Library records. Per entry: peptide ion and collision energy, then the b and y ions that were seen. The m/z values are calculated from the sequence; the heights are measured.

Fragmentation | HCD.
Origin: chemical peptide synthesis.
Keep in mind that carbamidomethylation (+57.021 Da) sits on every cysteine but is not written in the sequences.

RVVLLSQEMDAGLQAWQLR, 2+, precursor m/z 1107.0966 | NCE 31
```text
175.119;33.0 (y1)
256.177;3.0 (b2)
288.203;4.0 (y2)
355.245;6.0 (b3)
416.262;3.0 (y3)
468.329;4.0 (b4)
581.413;8.0 (b5)
586.311;4.0 (b10++)
602.341;5.0 (y4)
650.340;3.0 (b12++)
668.445;3.0 (b6)
673.378;5.0 (y5)
770.911;2.0 (b14++)
796.504;3.0 (b7)
801.437;3.0 (y6)
806.430;7.0 (b15++)
899.469;2.0 (b16++)
914.521;2.0 (y7)
925.547;14.0 (b8)
963.499;2.0 (b17++)
971.542;4.0 (y8)
1042.579;100.0 (y9)
1056.587;5.0 (b9)
1157.606;6.0 (y10)
1171.614;83.0 (b10)
1242.651;5.0 (b11)
1288.647;11.0 (y11)
1299.673;7.0 (b12)
1417.689;5.0 (y12)
1540.815;6.0 (b14)
1545.748;2.0 (y13)
1611.852;10.0 (b15)
1632.780;9.0 (y14)
1745.864;2.0 (y15)
1797.932;4.0 (b16)
1858.948;2.0 (y16)
```

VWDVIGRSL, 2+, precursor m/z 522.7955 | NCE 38
```text
132.102;3.0 (y1)
219.134;5.0 (y2)
286.155;15.0 (b2)
375.235;3.0 (y3)
401.182;22.0 (b3)
432.257;29.0 (y4)
545.341;38.0 (y5)
644.409;45.0 (y6)
759.436;100.0 (y7)
945.515;16.0 (y8)
```

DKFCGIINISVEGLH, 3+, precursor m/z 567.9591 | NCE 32
```text
156.077;100.0 (y1)
244.129;5.0 (b2)
269.161;9.0 (y2)
277.650;2.0 (y5++)
304.628;2.0 (b5++)
321.166;1.0 (y6++)
326.182;26.0 (y3)
361.171;3.0 (b6++)
377.708;2.0 (y7++)
391.198;4.0 (b3)
417.713;2.0 (b7++)
455.225;35.0 (y4)
474.734;4.0 (b8++)
491.272;2.0 (y9++)
531.276;5.0 (b9++)
551.228;6.0 (b4)
554.293;39.0 (y5)
574.792;2.0 (b10++)
608.250;14.0 (b5)
624.326;2.0 (b11++)
641.325;91.0 (y6)
721.334;59.0 (b6)
754.409;16.0 (y7)
834.418;24.0 (b7)
868.452;18.0 (y8)
948.461;34.0 (b8)
981.536;3.0 (y9)
1061.545;2.0 (b9)
```

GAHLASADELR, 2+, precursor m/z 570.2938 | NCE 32
```text
175.119;8.0 (y1)
266.125;89.0 (b3)
288.203;19.0 (y2)
379.209;23.0 (b4)
417.246;15.0 (y3)
450.246;12.0 (b5)
506.265;42.0 (y9++)
532.273;3.0 (y4)
537.278;2.0 (b6)
541.783;3.0 (y10++)
603.310;8.0 (y5)
690.342;35.0 (y6)
723.342;2.0 (b8)
761.379;100.0 (y7)
852.385;3.0 (b9)
874.463;57.0 (y8)
1011.522;1.0 (y9)
```